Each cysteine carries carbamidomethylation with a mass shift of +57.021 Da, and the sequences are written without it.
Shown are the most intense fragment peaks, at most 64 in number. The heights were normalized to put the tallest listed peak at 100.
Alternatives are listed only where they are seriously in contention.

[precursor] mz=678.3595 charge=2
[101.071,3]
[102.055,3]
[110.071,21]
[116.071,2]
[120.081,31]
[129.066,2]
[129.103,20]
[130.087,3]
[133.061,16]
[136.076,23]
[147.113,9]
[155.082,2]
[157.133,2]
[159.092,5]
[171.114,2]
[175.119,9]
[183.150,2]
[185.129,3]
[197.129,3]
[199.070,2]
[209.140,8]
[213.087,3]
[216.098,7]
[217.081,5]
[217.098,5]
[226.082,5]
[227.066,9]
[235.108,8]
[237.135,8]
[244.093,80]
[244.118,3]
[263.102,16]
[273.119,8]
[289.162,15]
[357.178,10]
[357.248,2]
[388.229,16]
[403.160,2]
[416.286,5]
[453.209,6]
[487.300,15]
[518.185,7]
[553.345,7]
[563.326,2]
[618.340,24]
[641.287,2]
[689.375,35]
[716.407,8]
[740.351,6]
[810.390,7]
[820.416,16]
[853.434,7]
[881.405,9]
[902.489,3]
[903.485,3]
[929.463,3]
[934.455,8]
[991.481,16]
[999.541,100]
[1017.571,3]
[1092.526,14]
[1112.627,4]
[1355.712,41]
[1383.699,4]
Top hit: DQLPWYHGVLK, almost certain, 99%
Modifications: none
Monoisotopic mass: 1354.7034 Da
Error: +0.8 ppm
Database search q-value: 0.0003
Species: Nematostella vectensis
Peak annotations: 147.113 = y1; 416.286 = y4; 553.345 = y5; 716.407 = y6; 902.489 = y7; 999.541 = y8; 1112.627 = y9; 244.093 = b2; 357.178 = b3; 129.103 = y1-H2O; 130.087 = y1-NH3; 226.082 = b2-H2O; 227.066 = b2-NH3; 216.098 = a2; 1355.712 = parent; 641.287 = int(PWYHG); 740.351 = int(PWYHGV); 101.071 = immonium Q; 110.071 = immonium H; 136.076 = immonium Y; 159.092 = immonium W

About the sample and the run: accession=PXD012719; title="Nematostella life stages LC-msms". Source species: Nematostella vectensis. The sample was digested using trypsin. Spectrometer: Q Exactive. Fragment peaks have been charge-reduced to 1+ wherever their charge could be determined.